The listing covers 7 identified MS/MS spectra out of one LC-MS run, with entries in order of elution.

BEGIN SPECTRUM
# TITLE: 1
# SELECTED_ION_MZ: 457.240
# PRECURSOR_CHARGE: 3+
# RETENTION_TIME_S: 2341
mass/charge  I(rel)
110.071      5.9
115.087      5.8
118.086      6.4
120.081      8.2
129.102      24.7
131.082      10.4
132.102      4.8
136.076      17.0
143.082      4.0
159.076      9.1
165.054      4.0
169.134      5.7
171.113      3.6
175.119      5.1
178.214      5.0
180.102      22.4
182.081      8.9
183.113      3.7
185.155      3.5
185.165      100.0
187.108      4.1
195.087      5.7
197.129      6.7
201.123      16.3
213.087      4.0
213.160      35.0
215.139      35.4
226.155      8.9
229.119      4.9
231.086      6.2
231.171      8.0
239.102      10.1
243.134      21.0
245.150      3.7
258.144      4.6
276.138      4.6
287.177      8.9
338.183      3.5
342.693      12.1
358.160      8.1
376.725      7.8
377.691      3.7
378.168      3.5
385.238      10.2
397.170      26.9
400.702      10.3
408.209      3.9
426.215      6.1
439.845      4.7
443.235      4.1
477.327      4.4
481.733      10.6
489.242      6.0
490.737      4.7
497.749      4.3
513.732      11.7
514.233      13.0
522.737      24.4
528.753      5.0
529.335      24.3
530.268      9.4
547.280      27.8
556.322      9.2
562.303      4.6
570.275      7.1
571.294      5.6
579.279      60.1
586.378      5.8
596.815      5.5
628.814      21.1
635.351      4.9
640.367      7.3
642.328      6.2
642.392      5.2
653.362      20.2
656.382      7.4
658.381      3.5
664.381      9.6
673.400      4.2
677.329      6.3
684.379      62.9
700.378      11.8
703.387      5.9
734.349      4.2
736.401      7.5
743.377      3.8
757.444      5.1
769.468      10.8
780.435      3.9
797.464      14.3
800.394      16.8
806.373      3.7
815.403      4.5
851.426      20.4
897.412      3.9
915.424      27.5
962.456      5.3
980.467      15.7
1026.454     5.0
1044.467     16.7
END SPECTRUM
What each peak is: 185.165 [a2] | 579.279 [y10²⁺] | 213.160 [b2] | 547.280 [y10-CH4SO²⁺] | 915.424 [y8] | 522.737 [y9²⁺] | 628.814 [y11²⁺] | 851.426 [y8-CH4SO] | 136.076 [imm(Y)] | 800.394 [y7] | 1044.467 [y9] | 980.467 [y9-CH4SO] | 514.233 [y4] | 513.732 [y9-H2O²⁺] | 400.702 [y7²⁺] | 239.102 [y2] | 182.081 [y1] | 358.160 [internal-LED] | 736.401 [y7-CH4SO] | 570.275 [y10-H2O²⁺] | 642.328 [y5] | 596.815 [y11-CH4SO²⁺] | 1026.454 [y9-H2O] | 490.737 [y9-CH4SO²⁺] | 897.412 [y8-H2O] | 743.377 [y6]
Match: IVLEDGTKM[Oxidation]KGY [99%]
Monoisotopic mass: 1368.6959 Da
Intensity explained: 43%
Cleavages seen: 10 of 11
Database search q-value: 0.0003

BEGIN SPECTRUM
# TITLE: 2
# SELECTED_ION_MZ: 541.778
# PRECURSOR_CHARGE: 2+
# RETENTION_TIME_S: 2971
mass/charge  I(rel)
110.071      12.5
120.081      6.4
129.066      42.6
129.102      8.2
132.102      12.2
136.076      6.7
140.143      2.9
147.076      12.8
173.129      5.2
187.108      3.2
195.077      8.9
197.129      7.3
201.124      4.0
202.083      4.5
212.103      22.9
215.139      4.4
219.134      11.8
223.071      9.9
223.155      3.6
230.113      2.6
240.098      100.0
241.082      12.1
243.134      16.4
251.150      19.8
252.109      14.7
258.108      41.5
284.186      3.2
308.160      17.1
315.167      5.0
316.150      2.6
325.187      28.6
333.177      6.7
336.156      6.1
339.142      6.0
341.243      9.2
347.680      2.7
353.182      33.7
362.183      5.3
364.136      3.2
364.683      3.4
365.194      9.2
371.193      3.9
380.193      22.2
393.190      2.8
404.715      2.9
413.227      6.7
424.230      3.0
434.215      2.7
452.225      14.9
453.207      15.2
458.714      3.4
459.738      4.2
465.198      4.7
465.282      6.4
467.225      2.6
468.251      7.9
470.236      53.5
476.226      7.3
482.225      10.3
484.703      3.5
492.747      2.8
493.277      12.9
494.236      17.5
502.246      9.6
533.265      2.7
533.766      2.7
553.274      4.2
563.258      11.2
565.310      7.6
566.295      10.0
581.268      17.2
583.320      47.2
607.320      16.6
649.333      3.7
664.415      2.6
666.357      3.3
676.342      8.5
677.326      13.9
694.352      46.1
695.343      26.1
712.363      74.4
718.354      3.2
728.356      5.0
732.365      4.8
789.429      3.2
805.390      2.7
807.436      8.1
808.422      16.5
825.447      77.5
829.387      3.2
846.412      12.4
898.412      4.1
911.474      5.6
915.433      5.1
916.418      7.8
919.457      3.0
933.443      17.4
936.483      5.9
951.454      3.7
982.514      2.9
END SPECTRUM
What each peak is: 240.098 [b2-H2O] | 825.447 [y7] | 712.363 [y6] | 470.236 [y4] | 583.320 [y5] | 694.352 [y6-H2O] | 258.108 [b2] | 353.182 [b3-H2O] | 695.343 [y6-NH3] | 380.193 [internal-ELH] | 251.150 [internal-LH] | 494.236 [internal-ELHN] | 933.443 [b8-H2O] | 808.422 [y7-NH3] | 243.134 [internal-IE] | 453.207 [y4-NH3] | 452.225 [y4-H2O] | 252.109 [internal-HN] | 493.277 [internal-IELH] | 110.071 [imm(H)] | 846.412 [b7-H2O] | 132.102 [y1] | 241.082 [b2-NH3] | 219.134 [y2] | 482.225 [b4-H2O] | 566.295 [y5-NH3] | 365.194 [internal-LHN] | 807.436 [y7-H2O] | 468.251 [y8-H2O²⁺] | 565.310 [y5-H2O] | 476.226 [b8²⁺] | 333.177 [y3] | 413.227 [y7²⁺] | 339.142 [internal-HNS] | 936.483 [y8-NH3] | 362.183 [internal-ELH-H2O] | 315.167 [y3-H2O] | 732.365 [b6-H2O] | 202.083 [internal-NS] | 215.139 [internal-IE-CO] | 201.124 [y2-H2O] | 371.193 [b3] | 951.454 [b8] | 223.155 [internal-LH-CO] | 404.715 [y7-NH3²⁺] | 533.766 [p-NH3²⁺ isotope] | 533.265 [p-NH3²⁺] | 347.680 [y6-H2O²⁺] | 230.113 [a2] | 467.225 [b8-H2O²⁺] | 316.150 [y3-NH3]
Match: EQIELHNSI [99%]
Monoisotopic mass: 1081.5404 Da
Intensity explained: 70%
Cleavages seen: 7 of 8
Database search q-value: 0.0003

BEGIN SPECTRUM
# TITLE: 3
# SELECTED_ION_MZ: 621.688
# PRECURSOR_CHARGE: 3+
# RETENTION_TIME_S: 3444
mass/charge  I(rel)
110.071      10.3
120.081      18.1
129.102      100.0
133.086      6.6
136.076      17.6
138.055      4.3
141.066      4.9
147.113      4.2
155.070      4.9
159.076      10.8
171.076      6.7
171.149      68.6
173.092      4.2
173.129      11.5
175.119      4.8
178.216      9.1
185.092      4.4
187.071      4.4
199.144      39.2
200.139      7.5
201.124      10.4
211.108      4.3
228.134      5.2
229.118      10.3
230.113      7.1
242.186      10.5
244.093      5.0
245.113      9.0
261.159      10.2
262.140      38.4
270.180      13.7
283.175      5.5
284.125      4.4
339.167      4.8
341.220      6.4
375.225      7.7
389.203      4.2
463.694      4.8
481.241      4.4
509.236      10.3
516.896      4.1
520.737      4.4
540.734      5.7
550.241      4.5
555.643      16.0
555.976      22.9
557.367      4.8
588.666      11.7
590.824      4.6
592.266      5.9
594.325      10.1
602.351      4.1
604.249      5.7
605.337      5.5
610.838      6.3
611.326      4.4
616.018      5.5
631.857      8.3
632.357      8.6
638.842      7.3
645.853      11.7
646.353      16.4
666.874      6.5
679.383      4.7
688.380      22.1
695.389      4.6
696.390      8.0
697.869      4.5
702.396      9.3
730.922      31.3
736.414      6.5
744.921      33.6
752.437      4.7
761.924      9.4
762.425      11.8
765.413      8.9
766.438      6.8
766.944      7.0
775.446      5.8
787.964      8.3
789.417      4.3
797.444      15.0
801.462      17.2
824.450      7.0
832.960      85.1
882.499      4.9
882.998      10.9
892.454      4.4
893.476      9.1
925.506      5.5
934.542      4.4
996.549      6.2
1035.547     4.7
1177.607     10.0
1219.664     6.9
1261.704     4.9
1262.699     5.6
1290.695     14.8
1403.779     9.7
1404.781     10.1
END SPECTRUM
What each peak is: 832.960 [y16²⁺] | 171.149 [a2] | 199.144 [b2] | 262.140 [y2] | 744.921 [b15²⁺] | 555.976 [y16³⁺ isotope] | 688.380 [b14²⁺] | 120.081 [imm(F)] | 136.076 [imm(Y)] | 801.462 [b16²⁺] | 555.643 [y16³⁺] | 797.444 [y15²⁺] | 270.180 [b3] | 762.425 [y14²⁺ isotope] | 588.666 [y17³⁺] | 242.186 [a3] | 761.924 [y14²⁺] | 893.476 [y9] | 245.113 [y2-NH3] | 765.413 [y7] | 375.225 [y3] | 200.139 [internal-AK] | 824.450 [y16-NH3²⁺] | 736.414 [b15-NH3²⁺] | 341.220 [b4] | 1262.699 [b12 isotope] | 616.018 [p-NH3³⁺] | 228.134 [internal-GGL] | 1261.704 [b12] | 882.499 [y17²⁺] | 697.869 [y13²⁺] | 602.351 [y6]
Match: VVAAKRTPFGAYGGLLKD [99%]
Monoisotopic mass: 1862.0414 Da
Intensity explained: 48%
Cleavages seen: 11 of 17
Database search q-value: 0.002

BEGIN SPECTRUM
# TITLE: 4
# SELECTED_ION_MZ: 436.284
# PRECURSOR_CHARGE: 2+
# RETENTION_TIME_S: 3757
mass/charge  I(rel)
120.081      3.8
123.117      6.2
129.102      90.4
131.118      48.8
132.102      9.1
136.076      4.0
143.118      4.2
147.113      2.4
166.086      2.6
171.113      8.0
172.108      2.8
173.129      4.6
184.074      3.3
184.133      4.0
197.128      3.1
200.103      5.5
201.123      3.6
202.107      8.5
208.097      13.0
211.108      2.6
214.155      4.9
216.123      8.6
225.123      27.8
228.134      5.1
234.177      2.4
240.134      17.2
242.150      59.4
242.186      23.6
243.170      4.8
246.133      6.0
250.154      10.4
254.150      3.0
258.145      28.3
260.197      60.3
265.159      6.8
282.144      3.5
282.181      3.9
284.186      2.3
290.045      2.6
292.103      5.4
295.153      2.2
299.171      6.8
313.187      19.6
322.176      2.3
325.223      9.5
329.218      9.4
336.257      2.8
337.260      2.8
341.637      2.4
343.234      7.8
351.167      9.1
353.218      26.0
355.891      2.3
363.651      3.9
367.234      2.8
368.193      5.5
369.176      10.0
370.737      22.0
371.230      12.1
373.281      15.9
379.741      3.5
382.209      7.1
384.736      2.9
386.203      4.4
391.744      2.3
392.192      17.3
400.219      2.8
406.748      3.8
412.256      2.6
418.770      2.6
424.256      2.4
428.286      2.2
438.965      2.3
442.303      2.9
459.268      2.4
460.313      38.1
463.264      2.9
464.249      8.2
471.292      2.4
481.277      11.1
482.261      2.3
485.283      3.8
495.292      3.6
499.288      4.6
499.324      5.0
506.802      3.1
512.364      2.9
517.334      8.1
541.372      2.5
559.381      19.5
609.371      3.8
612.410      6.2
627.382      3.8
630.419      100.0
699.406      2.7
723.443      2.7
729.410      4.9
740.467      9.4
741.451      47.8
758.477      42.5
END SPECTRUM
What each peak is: 630.419 [y6] | 260.197 [y2] | 242.150 [b2] | 741.451 [y7-NH3] | 758.477 [y7] | 460.313 [y4] | 258.145 [internal-AVS] | 225.123 [b2-NH3] | 242.186 [y2-H2O] | 370.737 [b7²⁺] | 313.187 [b3] | 559.381 [y5] | 240.134 [internal-AVS-H2O] | 373.281 [y3] | 371.230 [y7-NH3²⁺] | 481.277 [b5-H2O] | 329.218 [internal-SLK] | 740.467 [b7] | 132.102 [y1] | 171.113 [internal-AV] | 299.171 [internal-QAV] | 612.410 [y6-H2O] | 200.103 [internal-QA] | 214.155 [a2] | 243.170 [y2-NH3] | 499.288 [b5] | 173.129 [internal-SL-CO] | 386.203 [internal-QAVS] | 143.118 [internal-AV-CO] | 201.123 [internal-SL] | 379.741 [y7²⁺] | 442.303 [y4-H2O] | 172.108 [internal-QA-CO] | 723.443 [b7-NH3] | 412.256 [b4] | 541.372 [y5-H2O] | 471.292 [a5] | 482.261 [b5-NH3] | 428.286 [internal-VSLK]
Match: IQAVSLKI [99%]
Monoisotopic mass: 870.5539 Da
Intensity explained: 60%
Cleavages seen: 7 of 7
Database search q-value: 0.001

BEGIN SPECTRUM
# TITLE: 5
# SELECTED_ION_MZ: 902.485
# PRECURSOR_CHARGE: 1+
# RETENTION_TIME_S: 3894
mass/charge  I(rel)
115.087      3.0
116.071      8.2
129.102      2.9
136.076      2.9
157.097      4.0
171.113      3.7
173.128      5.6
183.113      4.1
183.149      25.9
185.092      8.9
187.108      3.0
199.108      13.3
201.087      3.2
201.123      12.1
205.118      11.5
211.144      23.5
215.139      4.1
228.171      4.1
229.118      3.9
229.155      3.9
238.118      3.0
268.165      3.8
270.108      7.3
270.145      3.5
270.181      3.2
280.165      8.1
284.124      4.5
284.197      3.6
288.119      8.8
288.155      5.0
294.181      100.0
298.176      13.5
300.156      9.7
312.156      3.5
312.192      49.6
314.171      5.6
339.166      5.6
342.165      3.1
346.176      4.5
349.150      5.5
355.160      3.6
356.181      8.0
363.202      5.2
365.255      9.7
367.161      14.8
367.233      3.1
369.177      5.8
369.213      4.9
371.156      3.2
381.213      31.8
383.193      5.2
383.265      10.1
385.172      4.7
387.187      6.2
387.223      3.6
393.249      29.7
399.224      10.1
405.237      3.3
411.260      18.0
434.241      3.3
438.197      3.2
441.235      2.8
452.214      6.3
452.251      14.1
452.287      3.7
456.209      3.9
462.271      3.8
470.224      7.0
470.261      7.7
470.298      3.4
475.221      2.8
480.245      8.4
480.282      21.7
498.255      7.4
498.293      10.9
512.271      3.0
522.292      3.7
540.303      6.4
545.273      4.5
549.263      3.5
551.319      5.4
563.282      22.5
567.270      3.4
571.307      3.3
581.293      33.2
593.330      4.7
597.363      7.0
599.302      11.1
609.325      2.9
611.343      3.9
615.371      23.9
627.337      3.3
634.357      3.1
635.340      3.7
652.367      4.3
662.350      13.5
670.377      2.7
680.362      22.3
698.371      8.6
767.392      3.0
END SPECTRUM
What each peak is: 581.293 [b6-H2O] | 615.371 [y6] | 680.362 [b7-H2O] | 367.161 [b4-H2O] | 205.118 [y2] | 599.302 [b6] | 288.119 [b3] | 698.371 [b7] | 480.245 [b5-H2O] | 470.261 [a5] | 498.255 [b5] | 597.363 [y6-H2O] | 385.172 [b4] | 387.223 [y4-H2O] | 405.237 [y4] | 571.307 [a6] | 201.087 [b2] | 187.108 [y2-H2O] | 767.392 [b8-H2O] | 670.377 [a7]
Match: EASPLTVSV [99%]
Monoisotopic mass: 901.4757 Da
Intensity explained: 21%
Cleavages seen: 6 of 8
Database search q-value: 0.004

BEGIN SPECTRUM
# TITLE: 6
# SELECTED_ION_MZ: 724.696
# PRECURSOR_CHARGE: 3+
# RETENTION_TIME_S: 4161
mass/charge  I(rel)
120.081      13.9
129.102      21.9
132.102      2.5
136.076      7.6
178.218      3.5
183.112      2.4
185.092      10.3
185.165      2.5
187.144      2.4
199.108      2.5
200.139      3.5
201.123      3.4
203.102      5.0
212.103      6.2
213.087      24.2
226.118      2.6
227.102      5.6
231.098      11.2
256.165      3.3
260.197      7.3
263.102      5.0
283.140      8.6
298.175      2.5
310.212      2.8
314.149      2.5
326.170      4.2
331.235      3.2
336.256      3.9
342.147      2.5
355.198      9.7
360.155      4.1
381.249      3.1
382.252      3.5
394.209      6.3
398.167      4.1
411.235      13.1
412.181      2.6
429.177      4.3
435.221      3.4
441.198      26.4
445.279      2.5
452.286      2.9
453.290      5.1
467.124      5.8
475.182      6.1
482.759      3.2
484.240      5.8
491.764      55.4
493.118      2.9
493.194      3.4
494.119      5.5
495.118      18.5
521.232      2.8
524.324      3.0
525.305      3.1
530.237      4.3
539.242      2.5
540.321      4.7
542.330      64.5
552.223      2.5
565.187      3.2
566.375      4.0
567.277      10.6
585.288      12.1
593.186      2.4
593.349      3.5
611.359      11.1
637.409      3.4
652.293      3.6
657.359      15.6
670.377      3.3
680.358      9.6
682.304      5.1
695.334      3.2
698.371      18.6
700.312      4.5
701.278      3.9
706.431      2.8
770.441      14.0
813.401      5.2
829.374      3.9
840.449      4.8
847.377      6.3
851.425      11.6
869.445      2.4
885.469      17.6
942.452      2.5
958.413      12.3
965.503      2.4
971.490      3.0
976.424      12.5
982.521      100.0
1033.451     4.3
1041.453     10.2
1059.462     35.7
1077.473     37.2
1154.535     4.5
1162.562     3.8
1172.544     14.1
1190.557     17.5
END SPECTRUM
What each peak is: 982.521 [y9] | 542.330 [y5] | 491.764 [y9²⁺] | 1077.473 [b9] | 1059.462 [b9-H2O] | 441.198 [internal-PDID] | 213.087 [b2-H2O] | 698.371 [internal-PEKETI] | 885.469 [y8] | 1190.557 [b10] | 657.359 [y6] | 1172.544 [b10-H2O] | 770.441 [y7] | 120.081 [imm(F)] | 411.235 [internal-PNAK] | 976.424 [b8] | 958.413 [b8-H2O] | 585.288 [internal-PEKET] | 231.098 [b2] | 355.198 [internal-PEK] | 283.140 [internal-PNA] | 260.197 [y2] | 847.377 [b7] | 212.103 [internal-PN] | 475.182 [b4-H2O] | 484.240 [internal-PEKE] | 227.102 [internal-PE] | 203.102 [a2] | 263.102 [internal-FD] | 840.449 [y15²⁺] | 530.237 [b9-H2O²⁺] | 326.170 [internal-IPD] | 398.167 [internal-DPNA] | 360.155 [b3-H2O] | 829.374 [b7-H2O] | 701.278 [b6-H2O] | 1162.562 [a10] | 652.293 [internal-PDIDPN] | 200.139 [internal-AK] | 493.194 [b4] | 482.759 [y9-H2O²⁺] | 331.235 [y3] | 525.305 [y5-NH3] | 971.490 [y17²⁺] | 199.108 [internal-PE-CO] | 132.102 [y1] | 445.279 [y4] | 539.242 [b9²⁺] | 965.503 [y9-NH3]
Match: ETFDPEKETIPDIDPNAKL [98%]
Monoisotopic mass: 2171.0634 Da
Intensity explained: 72%
Cleavages seen: 14 of 18
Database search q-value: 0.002

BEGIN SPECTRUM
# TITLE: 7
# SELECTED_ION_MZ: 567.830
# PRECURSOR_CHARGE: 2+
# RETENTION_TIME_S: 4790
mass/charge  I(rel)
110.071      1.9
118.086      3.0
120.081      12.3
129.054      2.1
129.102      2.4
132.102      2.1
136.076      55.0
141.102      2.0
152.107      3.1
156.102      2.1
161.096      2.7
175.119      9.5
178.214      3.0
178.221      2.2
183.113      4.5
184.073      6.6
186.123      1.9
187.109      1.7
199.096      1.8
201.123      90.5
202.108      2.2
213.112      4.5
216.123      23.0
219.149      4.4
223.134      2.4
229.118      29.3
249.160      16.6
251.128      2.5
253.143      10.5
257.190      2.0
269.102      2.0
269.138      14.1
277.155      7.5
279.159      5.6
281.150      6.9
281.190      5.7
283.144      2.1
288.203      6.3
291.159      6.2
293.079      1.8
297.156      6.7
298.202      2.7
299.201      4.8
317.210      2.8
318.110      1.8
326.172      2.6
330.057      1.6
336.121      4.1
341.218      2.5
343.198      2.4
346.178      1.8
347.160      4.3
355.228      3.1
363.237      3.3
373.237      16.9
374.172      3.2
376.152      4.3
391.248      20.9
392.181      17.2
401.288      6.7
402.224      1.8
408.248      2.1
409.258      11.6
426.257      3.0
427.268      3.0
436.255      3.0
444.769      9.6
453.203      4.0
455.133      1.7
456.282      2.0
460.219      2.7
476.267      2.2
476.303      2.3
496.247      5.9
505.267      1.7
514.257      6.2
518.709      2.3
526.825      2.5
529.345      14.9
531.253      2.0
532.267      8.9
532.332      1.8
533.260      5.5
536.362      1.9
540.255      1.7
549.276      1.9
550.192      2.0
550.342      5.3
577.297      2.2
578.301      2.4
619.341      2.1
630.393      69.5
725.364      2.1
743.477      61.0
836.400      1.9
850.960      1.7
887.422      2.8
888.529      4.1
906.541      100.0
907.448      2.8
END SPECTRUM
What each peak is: 906.541 [y7] | 201.123 [a2] | 630.393 [y5] | 743.477 [y6] | 136.076 [imm(Y)] | 229.118 [b2] | 392.181 [b3] | 249.160 [internal-IY-CO] | 529.345 [y4] | 444.769 [y7-H2O²⁺] | 175.119 [y1] | 277.155 [internal-IY] | 401.288 [y3] | 288.203 [y2] | 888.529 [y7-H2O] | 363.237 [y6-H2O²⁺] | 374.172 [b3-H2O] | 343.198 [internal-LTQ] | 456.282 [internal-LTQI] | 505.267 [b4]
Match: DIYLTQILR [99%]
Monoisotopic mass: 1133.6445 Da
Intensity explained: 60%
Cleavages seen: 7 of 8
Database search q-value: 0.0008

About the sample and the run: The sample is from Homo sapiens. Recorded for this sample: extract: HLA-I bound peptides (immunoprecipitation). The workflow contained no protease digestion step. Spectra from Orbitrap Fusion Lumos, fragmentation method HCD.